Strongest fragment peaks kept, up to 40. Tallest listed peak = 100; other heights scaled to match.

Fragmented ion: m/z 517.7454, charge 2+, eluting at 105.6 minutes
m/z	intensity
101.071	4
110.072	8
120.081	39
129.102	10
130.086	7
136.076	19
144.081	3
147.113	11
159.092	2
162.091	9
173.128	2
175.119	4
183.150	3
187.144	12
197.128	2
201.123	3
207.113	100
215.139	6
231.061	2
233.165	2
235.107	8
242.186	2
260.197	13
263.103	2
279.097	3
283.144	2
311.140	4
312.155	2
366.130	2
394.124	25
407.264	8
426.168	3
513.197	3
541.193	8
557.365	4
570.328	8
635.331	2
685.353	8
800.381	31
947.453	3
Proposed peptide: SFDDYFLK 99%
Modified residues: none; Chemical formula: C50H67N9O15; Error: +0.6 ppm; Bond coverage: 7 of 7; Protein: Metabotropic glutamate receptor 1 (Grm1, P97772); Position in protein: 349-356; Measured neutral mass: 1033.476 Da; Order taken from the database: none
Explained peaks:
imm F 120.081
y1-H2O 129.102
y1-NH3 130.086
imm Y 136.076
y1 147.113
a2 207.113
internal-DD 231.061
b2 235.107
y2-H2O 242.186
y2 260.197
internal-FD 263.103
internal-DY 279.097
internal-YF-CO 283.144
internal-YF 311.140
internal-DDY 394.124
y3 407.264
internal-DYF 426.168
internal-FDDY 541.193
y4 570.328
y5 685.353
y6 800.381
y7 947.453

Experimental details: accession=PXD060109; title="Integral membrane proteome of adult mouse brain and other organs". Source organism: Mus musculus. Experimental condition: genotype: wild type; material: forebrain; extract: integral membrane fraction (carbonate-extracted); time: adult. The proteins had been digested by trypsin.